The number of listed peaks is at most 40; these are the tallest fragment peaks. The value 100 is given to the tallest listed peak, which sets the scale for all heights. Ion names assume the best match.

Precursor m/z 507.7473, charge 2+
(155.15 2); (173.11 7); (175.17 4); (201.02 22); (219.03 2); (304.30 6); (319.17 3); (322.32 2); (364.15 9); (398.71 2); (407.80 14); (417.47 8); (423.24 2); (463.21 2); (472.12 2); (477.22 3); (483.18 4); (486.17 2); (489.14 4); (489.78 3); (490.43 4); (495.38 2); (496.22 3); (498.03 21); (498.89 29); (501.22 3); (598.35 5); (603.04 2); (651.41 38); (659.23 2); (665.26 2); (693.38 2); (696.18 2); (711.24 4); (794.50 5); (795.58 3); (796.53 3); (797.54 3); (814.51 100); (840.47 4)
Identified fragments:
m/z 175.17: y1 +R
m/z 304.30: y2 +E
m/z 651.41: y5 +FSL
m/z 814.51: y6 +Y
m/z 407.80: y6^2+
m/z 201.02: b2 +AE
m/z 364.15: b3 +Y
m/z 598.35: b5 +FS
m/z 840.47: b7 +LE
m/z 796.53: y6-18
m/z 797.54: y6-17
m/z 693.38: b6-18
m/z 173.11: a2
m/z 498.89: precursor-18^2+
Rank 1: AEYFSLER
Conf.: 99%
Elemental formula: C46H67N11O15; Theoretical neutral mass: 1013.4818 Da; Bonds covered: 5 of 7; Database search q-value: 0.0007; Neutral mass: 1013.480 Da

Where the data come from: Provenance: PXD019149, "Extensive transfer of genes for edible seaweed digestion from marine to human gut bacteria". Sample species: Bacteroides thetaiotaomicron. Sample conditions: strain: 3731. The peptides come from proteins digested with trypsin. Acquired on LTQ Orbitrap Classic with CID. Expect fragment mass errors of up to 0.5 m/z.